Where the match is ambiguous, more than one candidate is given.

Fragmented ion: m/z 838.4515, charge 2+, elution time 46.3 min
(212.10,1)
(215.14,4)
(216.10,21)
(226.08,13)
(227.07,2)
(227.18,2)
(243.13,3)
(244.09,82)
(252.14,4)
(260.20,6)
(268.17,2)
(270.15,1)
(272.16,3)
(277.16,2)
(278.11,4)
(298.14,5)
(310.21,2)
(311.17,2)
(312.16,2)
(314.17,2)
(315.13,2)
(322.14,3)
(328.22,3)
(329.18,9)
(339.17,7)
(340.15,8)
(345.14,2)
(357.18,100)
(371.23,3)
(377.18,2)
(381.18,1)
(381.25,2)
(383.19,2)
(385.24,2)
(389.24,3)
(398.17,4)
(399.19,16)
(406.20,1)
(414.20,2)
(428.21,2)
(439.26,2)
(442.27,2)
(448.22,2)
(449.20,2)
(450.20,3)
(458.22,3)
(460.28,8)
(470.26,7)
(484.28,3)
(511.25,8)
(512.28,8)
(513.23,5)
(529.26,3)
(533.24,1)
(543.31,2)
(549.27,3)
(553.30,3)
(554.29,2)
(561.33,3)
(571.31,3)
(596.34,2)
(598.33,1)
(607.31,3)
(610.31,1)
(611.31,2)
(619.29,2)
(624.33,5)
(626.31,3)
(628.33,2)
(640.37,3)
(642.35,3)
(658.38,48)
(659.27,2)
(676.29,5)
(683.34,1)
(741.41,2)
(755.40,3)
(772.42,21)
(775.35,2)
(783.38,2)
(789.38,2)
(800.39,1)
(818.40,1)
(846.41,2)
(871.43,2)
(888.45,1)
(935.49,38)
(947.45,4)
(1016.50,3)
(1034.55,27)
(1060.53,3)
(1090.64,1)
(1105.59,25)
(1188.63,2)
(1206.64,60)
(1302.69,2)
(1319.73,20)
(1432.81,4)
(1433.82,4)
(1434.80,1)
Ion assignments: y2 +IK 260.20, y3 +E 389.24, y4 +A 460.28, y5 +T 561.33, y6 +P 658.38, y7 +N 772.42, y8 +Y 935.49, y9 +V 1034.55, y10 +A 1105.59, y10^2+ 553.30, y11 +T 1206.64, y12 +I 1319.73, y13 +L 1432.81, b2 +NE 244.09, b3 +L 357.18, b4 +I 470.26, b5 +T 571.31, b6 +A 642.35, y3-18 371.23, y4-18 442.27, y5-18 543.31, y6-18 640.37, y7-17 755.40, y11-18 1188.63, y12-17 1302.69, b2-18 226.08, b2-17 227.07, b3-18 339.17, b3-17 340.15, b5-17 554.29, b6-18 624.33, a2 216.10, a3 329.18, int. NP 212.10, int. IT 215.14, int. LI 227.18, int. EL 243.13, int. PTA-18 252.14, int. PTA 270.15, int. TAV 272.16, int. YN 278.11, int. LIT-18 310.21, int. AEI 314.17, int. LIT 328.22, int. VYN 377.18, int. ITAV 385.24, int. PTAE 399.19, int. AVYN 448.22, int. PTAEI 512.28, y13 iso1 1433.82
Putative peptide: NELITAVYNPTAEIK
Probability correct: 99%
Modifications: none
Monoisotopic mass: 1674.8829 Da
Bond coverage: 12 of 14
Measured neutral mass: 1674.888 Da

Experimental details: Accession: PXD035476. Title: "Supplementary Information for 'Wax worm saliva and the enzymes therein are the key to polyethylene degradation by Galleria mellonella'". Sample: Galleria mellonella. The digest was prepared with trypsin. The data come from Q Exactive HF.